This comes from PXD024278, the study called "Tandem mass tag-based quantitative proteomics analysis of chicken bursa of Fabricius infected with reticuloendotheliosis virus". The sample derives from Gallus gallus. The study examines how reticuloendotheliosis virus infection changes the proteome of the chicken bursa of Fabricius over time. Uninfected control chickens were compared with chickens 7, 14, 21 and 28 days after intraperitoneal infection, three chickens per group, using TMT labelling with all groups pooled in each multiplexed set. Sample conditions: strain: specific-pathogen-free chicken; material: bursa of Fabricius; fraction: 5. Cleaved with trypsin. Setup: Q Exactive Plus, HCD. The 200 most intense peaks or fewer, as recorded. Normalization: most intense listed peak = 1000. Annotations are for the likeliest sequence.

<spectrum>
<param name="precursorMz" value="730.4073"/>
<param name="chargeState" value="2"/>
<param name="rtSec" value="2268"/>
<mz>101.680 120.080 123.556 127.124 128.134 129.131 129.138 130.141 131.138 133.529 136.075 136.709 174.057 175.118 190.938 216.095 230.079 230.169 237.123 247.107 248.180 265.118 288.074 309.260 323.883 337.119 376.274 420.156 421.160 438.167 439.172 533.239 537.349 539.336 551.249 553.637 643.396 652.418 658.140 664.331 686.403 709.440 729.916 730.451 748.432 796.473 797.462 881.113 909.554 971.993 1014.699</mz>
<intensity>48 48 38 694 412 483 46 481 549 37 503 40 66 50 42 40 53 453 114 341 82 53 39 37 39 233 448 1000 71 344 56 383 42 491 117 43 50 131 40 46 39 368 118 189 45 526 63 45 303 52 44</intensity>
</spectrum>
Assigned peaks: 376.274 (y1 +K(tmt)), 539.336 (y2 +Y), 652.418 (y3 +L), 709.440 (y4 +G), 796.473 (y5 +S), 909.554 (y6 +L), 174.057 (b1 +(ac)-M), 337.119 (b2 +Y), 438.167 (b3 +T), 551.249 (b4 +L), 664.331 (b5 +L), 420.156 (b3-H2O), 533.239 (b4-H2O), 237.123 (int. YT-CO), 247.107 (int. YT-H2O), 265.118 (int. YT), 136.075 (imm. Y), 230.169 (cleaved tag), 127.124 (reporter ion), 128.134 (reporter ion), 129.131 (reporter ion), 129.138 (reporter ion), 130.141 (reporter ion), 131.138 (reporter ion), 421.160 (b3-H2O iso1), 439.172 (b3 iso1)
First choice: (ac)-MYTLLSGLYK(tmt)
Estimated probability: 0.99
Modified residues: acetylation on the N-terminus and a TMT 6/10/11-plex tag on K10 | Formula: C66[13C]4H111N12[15N]O18S | Theoretical neutral mass: 1458.7995 Da | Precursor error: +0.4 ppm | Protein's organism: Gallus gallus | Measured neutral mass: 1458.800 Da | Stretches of unproven order: none